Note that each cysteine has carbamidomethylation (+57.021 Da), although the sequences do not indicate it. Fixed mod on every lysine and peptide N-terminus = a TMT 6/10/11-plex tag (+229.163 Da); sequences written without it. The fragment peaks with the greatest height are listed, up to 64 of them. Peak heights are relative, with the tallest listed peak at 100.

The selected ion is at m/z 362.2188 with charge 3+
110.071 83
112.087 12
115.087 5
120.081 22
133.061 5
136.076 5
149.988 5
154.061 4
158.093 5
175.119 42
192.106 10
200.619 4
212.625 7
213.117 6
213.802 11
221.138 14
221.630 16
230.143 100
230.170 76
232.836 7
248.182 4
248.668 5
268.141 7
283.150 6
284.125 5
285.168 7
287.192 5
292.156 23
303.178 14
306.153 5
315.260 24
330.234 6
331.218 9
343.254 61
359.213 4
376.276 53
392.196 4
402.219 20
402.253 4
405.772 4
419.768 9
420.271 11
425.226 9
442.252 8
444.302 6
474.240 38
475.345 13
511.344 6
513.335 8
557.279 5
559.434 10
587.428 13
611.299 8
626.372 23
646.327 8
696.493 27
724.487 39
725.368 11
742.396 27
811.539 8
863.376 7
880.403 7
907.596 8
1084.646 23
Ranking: {"LPADQRR": "highly likely, 95%"}
Calculated monoisotopic mass: 1083.6352 Da; Error: -0.6 ppm; Matched intensity: 44%; Neutral mass: 1083.635 Da; Order taken from the database: P2-A3
Identified fragments: imm R-NH3 (112.087); y1-NH3 (158.093); y1 (175.119); y4^3 (192.106); y3-NH3^2 (221.630); y3^2 (230.143); whole tag (230.170); PAD internal (284.125); a1 (315.260); y2 (331.218); b1 (343.254); y3-NH3 (442.252); b3 (511.344); y4-NH3 (557.279); b4 (626.372); y6-NH3 (725.368); y6 (742.396); precursor (1084.646)

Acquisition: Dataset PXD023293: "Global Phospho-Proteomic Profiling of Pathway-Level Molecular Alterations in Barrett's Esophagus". The specimen is from Homo sapiens. Sample conditions: material: esophageal biopsy; multiplexed: Barrett's esophagus, paired adjacent normal and non-Barrett's control biopsies. Cleaved with trypsin. Instrument | Q Exactive HF-X. Fragment m/z values are singly charged equivalents where a charge could be assigned, and as recorded otherwise.